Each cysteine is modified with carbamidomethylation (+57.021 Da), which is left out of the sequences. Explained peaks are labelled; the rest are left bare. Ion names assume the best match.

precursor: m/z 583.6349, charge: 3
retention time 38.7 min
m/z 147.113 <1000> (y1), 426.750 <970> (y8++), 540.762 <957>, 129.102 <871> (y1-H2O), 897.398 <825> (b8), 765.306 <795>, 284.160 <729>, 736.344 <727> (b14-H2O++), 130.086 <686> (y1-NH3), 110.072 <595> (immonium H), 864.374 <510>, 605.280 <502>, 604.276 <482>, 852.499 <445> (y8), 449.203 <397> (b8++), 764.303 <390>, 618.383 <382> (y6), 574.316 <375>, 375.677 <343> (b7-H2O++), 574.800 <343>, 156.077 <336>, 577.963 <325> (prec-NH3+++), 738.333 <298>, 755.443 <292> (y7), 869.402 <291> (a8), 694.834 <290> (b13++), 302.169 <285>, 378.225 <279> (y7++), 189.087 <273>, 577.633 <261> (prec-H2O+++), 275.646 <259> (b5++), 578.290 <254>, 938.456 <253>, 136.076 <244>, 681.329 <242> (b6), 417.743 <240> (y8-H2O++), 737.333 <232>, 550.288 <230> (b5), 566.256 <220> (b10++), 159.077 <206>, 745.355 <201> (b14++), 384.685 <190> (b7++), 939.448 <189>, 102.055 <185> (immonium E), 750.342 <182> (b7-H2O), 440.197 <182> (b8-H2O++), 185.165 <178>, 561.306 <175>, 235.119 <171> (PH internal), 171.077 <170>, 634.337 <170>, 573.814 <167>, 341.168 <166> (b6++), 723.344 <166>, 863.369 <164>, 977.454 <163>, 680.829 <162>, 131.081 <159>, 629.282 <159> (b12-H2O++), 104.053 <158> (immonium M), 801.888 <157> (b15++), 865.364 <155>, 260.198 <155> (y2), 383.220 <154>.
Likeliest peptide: HRAGQMSEPHSGLTLK
Certainty: 0.99
Modifications: none
Formula: C73H121N25O23S
Intensity explained: 56%
Bonds covered: 9 of 15
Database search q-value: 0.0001
Protein: Adhesion G protein-coupled receptor B3 (ADGRB3, O60242)
Precursor neutral mass: 1747.883 Da

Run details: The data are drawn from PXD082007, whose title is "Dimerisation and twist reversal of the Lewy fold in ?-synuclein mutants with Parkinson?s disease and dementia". Source species: Homo sapiens. The digestion used trypsin. Acquired with HCD fragmentation.